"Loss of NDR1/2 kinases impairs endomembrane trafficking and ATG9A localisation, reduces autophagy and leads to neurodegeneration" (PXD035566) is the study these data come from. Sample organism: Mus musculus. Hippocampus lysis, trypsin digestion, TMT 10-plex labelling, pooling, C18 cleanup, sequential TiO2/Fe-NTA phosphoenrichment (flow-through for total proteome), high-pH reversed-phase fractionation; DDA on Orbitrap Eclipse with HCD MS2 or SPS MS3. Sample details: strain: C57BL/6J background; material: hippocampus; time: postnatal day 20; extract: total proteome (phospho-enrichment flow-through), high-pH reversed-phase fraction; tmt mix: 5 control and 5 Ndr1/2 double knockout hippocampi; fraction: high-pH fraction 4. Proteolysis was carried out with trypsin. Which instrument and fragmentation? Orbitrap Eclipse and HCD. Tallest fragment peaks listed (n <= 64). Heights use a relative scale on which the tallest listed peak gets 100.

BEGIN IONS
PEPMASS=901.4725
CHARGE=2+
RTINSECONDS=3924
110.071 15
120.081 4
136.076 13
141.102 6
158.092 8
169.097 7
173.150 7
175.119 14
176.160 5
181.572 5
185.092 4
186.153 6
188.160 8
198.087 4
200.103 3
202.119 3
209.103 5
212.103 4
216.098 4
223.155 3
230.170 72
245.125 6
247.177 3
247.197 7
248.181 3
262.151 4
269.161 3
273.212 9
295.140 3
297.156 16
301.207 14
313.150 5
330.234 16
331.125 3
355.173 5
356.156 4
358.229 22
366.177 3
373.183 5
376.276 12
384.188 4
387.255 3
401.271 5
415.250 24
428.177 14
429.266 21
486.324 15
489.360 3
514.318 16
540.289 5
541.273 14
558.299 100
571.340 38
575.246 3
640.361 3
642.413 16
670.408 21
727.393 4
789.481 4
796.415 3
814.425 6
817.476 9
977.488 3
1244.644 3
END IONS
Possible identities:
1) [TMT6plex]-QGVGVFPSQDPAQSR (99%)
Calculated monoisotopic mass: 1800.9322 Da | Error: -0.9 ppm | Cleavages seen: 9 of 14 | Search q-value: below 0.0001 | Protein match: Isoform 2 of Synergin gamma (Synrg, Q5SV85-2) | Location: 193-207 | Neutral mass: 1800.930 Da
Ion assignments: 120.081 imm F, 141.102 int(PA-CO), 158.092 y1-NH3, 169.097 int(PA), 175.119 y1, 185.092 int(PS), 198.087 int(SQ-H2O), 200.103 int(AQ), 216.098 int(SQ), 230.170 whole tag, 245.125 y2-NH3, 262.151 y2, 295.140 int(PSQ-H2O), 297.156 int(PAQ), 313.150 int(PSQ), 330.234 a1, 331.125 int(SQD), 358.229 b1, 373.183 y3-NH3, 384.188 int(PAQS), 387.255 a2, 415.250 b2, 428.177 int(PSQD), 486.324 a3, 514.318 b3, 540.289 y5-H2O, 541.273 y5-NH3, 558.299 y5, 571.340 b4, 642.413 a5, 670.408 b5, 789.481 a6, 817.476 b6, 1244.644 b10